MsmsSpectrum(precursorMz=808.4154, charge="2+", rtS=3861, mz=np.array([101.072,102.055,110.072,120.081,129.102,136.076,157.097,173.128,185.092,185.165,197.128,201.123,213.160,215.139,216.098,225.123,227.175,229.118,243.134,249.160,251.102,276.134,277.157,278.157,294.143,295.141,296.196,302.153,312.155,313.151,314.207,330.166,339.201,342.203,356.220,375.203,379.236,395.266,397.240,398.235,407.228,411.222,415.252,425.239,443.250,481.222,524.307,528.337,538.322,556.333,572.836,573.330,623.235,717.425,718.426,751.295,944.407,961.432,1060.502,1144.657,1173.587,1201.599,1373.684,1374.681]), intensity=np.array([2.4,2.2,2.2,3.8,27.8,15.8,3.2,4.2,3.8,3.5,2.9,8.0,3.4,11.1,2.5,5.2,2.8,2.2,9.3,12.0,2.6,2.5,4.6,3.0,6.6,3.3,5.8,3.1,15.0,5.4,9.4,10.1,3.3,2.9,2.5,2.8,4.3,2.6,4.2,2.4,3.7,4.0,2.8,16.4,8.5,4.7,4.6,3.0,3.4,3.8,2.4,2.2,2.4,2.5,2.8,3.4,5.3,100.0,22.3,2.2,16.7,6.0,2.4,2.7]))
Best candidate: ELSILVPLQQC[+57.0215]C[+57.0215]R, probability 0.99
Elemental formula: C68H118N20O21S2
Monoisotopic mass: 1614.8222 Da
Bond coverage: 7 of 12
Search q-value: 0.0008
Protein's organism: Homo sapiens
Neutral mass: 1614.816 Da
Identified fragments: 623.235 is y4+, 751.295 is y5+, 961.432 is y7+, 481.222 is y7++, 1060.502 is y8+, 1173.587 is y9+, 243.134 is b2+, 330.166 is b3+, 443.250 is b4+, 556.333 is b5+, 944.407 is y7-NH3+, 225.123 is b2-H2O+, 312.155 is b3-H2O+, 425.239 is b4-H2O+, 538.322 is b5-H2O+, 102.055 is a1+, 215.139 is a2+, 415.252 is a4+, 528.337 is a5+, 173.128 is internal-LS-CO, 185.165 is internal-LV-CO, 197.128 is internal-VP, 201.123 is internal-LS, 213.160 is internal-LV, 227.175 is internal-IL, 296.196 is internal-LSI-H2O, 314.207 is internal-LSI, 339.201 is internal-PLQ, 101.072 is imm(Q)

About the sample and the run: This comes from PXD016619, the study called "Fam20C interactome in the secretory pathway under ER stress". Organism of origin: Homo sapiens. Protein digestion was performed with trypsin. Tandem mass spectra were obtained on Q Exactive by means of HCD fragmentation.